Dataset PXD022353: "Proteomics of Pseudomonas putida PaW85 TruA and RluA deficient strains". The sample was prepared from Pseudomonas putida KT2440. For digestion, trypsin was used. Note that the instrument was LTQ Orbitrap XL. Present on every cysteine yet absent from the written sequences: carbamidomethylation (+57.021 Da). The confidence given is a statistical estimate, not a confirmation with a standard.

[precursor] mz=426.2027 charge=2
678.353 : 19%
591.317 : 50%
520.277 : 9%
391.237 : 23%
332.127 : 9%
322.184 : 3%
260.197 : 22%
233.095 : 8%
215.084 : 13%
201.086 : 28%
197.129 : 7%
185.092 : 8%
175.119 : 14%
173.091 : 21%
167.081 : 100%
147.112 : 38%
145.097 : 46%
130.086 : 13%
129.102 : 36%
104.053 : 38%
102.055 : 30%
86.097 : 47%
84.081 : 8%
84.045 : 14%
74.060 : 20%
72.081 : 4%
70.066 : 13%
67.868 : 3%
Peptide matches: {"EMAEMLK": "99%"}
Modifications: none
Error: -2.4 ppm
Matched intensity: 61%
Cleavages seen: 5 of 6
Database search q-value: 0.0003
Protein match: D-alanyl-D-alanine carboxypeptidase (dacB, Q88L37)
Species: Pseudomonas putida
Measured neutral mass: 850.391 Da
Residues whose order the peaks leave open: E1-M2
Fragment annotation: {"147.112": "y1", "260.197": "y2", "391.237": "y3", "520.277": "y4", "591.317": "y5", "332.127": "b3", "129.102": "y1-H2O", "130.086": "y1-NH3", "102.055": "a1", "233.095": "a2", "173.091": "int AE-CO", "201.086": "int AE", "84.045": "imm. E-H2O", "84.081": "imm. K-NH3", "86.097": "imm. L/I", "104.053": "imm. M"}